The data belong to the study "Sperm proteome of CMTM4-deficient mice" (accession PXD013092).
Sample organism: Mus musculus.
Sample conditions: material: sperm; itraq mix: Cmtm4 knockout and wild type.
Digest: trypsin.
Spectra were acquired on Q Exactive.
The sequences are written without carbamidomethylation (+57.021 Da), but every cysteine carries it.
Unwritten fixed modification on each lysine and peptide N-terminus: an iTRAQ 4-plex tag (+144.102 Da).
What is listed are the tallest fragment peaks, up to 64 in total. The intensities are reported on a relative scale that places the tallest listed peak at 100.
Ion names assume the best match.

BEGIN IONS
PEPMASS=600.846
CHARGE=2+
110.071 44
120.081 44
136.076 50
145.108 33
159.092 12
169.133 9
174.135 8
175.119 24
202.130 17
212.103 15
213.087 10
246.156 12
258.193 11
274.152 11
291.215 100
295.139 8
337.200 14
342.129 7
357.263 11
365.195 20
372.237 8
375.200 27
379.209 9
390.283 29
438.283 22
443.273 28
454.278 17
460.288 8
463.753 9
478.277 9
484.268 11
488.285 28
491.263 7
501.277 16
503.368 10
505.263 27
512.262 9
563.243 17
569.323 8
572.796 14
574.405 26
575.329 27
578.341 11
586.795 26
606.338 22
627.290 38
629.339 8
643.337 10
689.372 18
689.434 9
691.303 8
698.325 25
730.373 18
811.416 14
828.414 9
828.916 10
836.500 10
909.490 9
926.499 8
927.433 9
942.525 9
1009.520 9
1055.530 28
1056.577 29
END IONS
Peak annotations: 120.081 = imm F, 136.076 = imm Y, 145.108 = whole tag, 174.135 = a1, 202.130 = b1, 291.215 = y1, 337.200 = a2, 365.195 = b2, 390.283 = y2, 484.268 = a3, 503.368 = y3, 512.262 = b3, 574.405 = y4, 627.290 = b4, 689.434 = y5, 698.325 = b5, 811.416 = b6, 836.500 = y6
Best candidate: GYFDALVK (secure)
Theoretical neutral mass: 1199.6794 Da; Source protein: BAR/IMD domain-containing adapter protein 2 (Baiap2, Q8BKX1); Location: 51-58; Species: Mus musculus; Order not shown by the fragments: none